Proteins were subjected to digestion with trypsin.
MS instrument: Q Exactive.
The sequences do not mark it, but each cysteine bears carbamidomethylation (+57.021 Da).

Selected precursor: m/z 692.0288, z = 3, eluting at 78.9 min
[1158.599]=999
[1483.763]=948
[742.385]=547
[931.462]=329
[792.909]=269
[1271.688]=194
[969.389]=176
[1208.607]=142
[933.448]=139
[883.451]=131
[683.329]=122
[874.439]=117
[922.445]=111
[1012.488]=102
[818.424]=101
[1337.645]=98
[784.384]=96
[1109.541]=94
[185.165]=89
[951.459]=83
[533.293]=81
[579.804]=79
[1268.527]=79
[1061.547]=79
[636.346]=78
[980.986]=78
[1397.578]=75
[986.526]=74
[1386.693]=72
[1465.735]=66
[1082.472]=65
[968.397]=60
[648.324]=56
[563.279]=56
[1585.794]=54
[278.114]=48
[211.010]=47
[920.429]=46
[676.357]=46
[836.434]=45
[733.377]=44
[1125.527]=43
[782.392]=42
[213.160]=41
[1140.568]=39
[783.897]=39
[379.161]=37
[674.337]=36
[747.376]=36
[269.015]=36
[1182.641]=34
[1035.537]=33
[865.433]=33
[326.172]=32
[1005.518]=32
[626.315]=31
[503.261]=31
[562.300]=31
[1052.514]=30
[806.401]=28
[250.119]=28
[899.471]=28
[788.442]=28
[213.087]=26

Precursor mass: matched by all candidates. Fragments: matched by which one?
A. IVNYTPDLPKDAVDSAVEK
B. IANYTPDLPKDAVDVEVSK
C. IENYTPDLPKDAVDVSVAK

A, that is, IVNYTPDLPKDAVDSAVEK.

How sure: 99%
Interpreted peaks:
y5	533.29
y6 +D	648.32
y8 +AV	818.42
y9 +D	933.45
y10 +K	1061.55
y11 +P	1158.60
y11²⁺	579.80
y12 +L	1271.69
y12²⁺	636.35
y14 +PD	1483.76
y14²⁺	742.39
y15²⁺ +T	792.91
y16²⁺ +Y	874.44
y17²⁺ +N	931.46
y18²⁺ +V	980.99
b2 +IV	213.16
y14-H2O²⁺	733.38
y15-H2O²⁺	783.90
y16-H2O²⁺	865.43
b15-NH3²⁺	806.40
a2	185.17
internal PD	213.09
internal NY-CO	250.12
internal NY	278.11
internal PDL	326.17
internal NYT	379.16
internal PKDAVD	626.32